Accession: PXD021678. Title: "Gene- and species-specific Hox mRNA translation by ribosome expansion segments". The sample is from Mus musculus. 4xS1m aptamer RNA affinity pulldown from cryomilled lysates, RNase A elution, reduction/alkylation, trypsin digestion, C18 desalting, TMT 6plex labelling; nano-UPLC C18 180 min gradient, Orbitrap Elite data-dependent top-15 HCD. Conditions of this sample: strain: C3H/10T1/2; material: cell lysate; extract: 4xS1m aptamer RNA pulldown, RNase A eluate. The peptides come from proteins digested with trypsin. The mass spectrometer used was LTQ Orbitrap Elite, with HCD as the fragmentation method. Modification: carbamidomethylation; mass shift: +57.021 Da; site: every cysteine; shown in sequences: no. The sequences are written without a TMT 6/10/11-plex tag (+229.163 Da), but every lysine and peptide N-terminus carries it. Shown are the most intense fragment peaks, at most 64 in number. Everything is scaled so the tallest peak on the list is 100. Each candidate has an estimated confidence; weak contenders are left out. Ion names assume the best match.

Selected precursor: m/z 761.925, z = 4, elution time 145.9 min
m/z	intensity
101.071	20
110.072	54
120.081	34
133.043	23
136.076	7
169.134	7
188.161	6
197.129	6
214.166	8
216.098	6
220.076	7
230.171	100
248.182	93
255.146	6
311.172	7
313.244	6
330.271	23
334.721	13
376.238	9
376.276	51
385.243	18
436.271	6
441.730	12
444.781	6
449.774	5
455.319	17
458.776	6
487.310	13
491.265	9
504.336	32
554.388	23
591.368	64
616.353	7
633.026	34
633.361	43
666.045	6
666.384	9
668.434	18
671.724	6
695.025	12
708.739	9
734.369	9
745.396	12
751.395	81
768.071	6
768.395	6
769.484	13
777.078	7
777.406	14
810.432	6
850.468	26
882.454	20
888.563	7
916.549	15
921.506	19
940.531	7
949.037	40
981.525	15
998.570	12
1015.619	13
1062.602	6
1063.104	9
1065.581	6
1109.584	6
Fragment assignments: 376.276 -> y1 +K | 504.336 -> y2 +Q | 591.368 -> y3 +S | 751.395 -> y4 +C | 850.468 -> y5 +V | 921.506 -> y6 +A | 949.037 -> b13(2+) | 633.026 -> b13(3+) | 998.570 -> b14(2+) +V | 666.045 -> b14(3+) | 1062.602 -> b15(2+) +Q | 708.739 -> b15(3+) | 487.310 -> y2-NH3 | 734.369 -> y4-NH3 | 940.531 -> b13-NH3(2+) | 169.134 -> int. PV-CO | 197.129 -> int. PV | 216.098 -> int. NT | 311.172 -> int. PVN | 101.071 -> Q immonium | 110.072 -> H immonium | 120.081 -> F immonium | 133.043 -> C(cam) immonium | 230.171 -> tag ion | 633.361 -> b13(3+) isotope | 666.384 -> b14(3+) isotope | 1063.104 -> b15(2+) isotope
Candidate peptides:
1) KPVNTFVHESLADVQAVCSQK - 90%
Explained intensity: 61%; Bonds covered: 8 of 20; Protein: Ribonuclease pancreatic (RNASE1, P61823); Organism: Bos taurus; Precursor neutral mass: 3043.671 Da; Termini: one end was not made by the enzyme